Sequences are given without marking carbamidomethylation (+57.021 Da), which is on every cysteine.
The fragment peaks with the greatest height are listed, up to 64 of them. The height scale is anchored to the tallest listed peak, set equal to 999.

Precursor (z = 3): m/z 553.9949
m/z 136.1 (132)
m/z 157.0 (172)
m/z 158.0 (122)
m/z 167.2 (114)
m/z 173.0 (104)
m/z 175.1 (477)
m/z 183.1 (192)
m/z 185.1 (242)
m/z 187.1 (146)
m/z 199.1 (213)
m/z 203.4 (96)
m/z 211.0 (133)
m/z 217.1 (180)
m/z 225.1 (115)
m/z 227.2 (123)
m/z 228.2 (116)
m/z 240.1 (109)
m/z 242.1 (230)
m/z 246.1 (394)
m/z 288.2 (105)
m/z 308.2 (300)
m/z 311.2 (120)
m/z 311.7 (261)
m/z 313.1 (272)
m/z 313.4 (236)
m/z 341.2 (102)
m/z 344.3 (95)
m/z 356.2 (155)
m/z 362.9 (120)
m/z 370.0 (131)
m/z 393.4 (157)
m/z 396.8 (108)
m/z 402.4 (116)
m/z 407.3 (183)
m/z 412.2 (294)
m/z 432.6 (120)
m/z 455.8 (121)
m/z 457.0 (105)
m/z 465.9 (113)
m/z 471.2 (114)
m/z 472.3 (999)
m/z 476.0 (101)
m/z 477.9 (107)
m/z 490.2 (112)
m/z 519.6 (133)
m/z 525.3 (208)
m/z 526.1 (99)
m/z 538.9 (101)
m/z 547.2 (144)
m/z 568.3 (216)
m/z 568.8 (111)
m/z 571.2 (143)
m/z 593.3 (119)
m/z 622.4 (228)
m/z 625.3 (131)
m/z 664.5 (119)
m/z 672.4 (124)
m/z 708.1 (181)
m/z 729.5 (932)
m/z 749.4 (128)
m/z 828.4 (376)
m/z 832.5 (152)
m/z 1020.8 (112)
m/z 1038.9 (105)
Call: ALQVLPPLVGTVPEAR, 0.99
Mass error: -5.5 ppm; Share of listed intensity explained: 43%; Cleavages seen: 12 of 15; Taxon: Prymnesium parvum; Neutral mass: 1658.963 Da
Assignments:
  175.1 y1
  185.1 b2
  246.1 y2
  412.2 b4
  471.2 y9^2
  472.3 y4
  525.3 b5
  568.3 y11^2
  571.2 y5
  622.4 b6
  672.4 y6
  708.1 b14^2
  729.5 y7
  828.4 y8
  832.5 b8

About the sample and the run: The sample is from Prymnesium parvum. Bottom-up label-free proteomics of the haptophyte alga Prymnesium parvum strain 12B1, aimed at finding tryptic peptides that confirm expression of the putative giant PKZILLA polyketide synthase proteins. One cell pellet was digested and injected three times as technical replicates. The sample: strain: 12B1; material: lyophilized cell pellet; extract: tryptic peptides (urea/SDS lysate). The peptides result from digestion with trypsin. For these measurements the instrument was Orbitrap Fusion and fragmentation was done by HCD. Expect fragment mass errors of up to 0.5 m/z.